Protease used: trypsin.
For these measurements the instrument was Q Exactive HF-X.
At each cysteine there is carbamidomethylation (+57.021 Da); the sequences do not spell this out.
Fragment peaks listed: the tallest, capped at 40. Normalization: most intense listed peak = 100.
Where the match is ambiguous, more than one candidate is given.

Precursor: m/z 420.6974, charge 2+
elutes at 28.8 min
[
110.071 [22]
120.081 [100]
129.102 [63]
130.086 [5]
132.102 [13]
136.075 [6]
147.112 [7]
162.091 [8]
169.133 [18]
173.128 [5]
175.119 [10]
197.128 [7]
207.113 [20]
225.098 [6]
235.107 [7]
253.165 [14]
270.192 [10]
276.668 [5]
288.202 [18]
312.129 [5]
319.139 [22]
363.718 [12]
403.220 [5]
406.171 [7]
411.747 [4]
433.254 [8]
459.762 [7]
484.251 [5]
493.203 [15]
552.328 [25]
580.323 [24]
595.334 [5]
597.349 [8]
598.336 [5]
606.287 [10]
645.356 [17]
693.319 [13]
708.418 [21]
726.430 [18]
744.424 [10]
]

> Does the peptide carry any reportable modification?
No, nothing to report.

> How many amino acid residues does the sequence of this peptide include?
A total of 7 residues.

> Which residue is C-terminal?
Tyrosine (Y)

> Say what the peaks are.
m/z 110.071: imm(H)
m/z 120.081: imm(F)
m/z 136.075: imm(Y)
m/z 207.113: a2
m/z 235.107: b2
m/z 312.129: int SSH
m/z 319.139: y2
m/z 406.171: y3
m/z 493.203: y4
m/z 606.287: y5
m/z 693.319: y6

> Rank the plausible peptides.
FSISSHY
Reliability: 99%

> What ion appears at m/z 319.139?
m/z 319.139 is assigned as y2, that is, the last 2 residues (HY), charge 1+.

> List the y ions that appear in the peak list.
y2, y3, y4, y5 and y6.

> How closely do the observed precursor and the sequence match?
The calculated m/z is 420.6980, so the error is -1.3 ppm.